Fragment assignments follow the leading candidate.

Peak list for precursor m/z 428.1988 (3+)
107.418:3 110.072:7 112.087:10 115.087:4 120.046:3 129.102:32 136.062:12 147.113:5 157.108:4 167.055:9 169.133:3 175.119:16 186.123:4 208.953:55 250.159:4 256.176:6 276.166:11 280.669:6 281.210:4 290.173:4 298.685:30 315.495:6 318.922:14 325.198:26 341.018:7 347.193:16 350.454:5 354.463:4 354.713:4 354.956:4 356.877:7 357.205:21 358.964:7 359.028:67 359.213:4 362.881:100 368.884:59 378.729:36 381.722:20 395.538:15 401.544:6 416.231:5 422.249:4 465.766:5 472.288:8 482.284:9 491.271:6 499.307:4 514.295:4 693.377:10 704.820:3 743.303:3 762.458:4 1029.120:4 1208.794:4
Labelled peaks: y1 (175.119); y4 (499.307); y4^2 (250.159); y5^2 (298.685); b2 (256.176); y1-H2O (157.108); y4-NH3 (482.284); y5-NH3^2 (290.173); y7-H3PO4^2 (381.722); b3-H3PO4 (325.198); b4-H3PO4 (422.249); prec-H3PO4^3 (395.538); imm. R-NH3 (112.087)
Leading candidate: RVS[Phospho]PS[Phospho]PPRAR
Conf.: 99%
Modified residues: phosphorylation on S3 and phosphorylation on S5 | Formula: C47H85N19O19P2 | Precursor mass error: +0.1 ppm | Explained intensity: 21% | Bond coverage: 4 of 9 | Organism: Homo sapiens | Neutral mass: 1281.575 Da

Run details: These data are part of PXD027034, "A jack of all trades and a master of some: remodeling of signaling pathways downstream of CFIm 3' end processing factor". Organism(s): Homo sapiens. The sample: material: cultured cells (cell line). The instrument used was Q Exactive HF.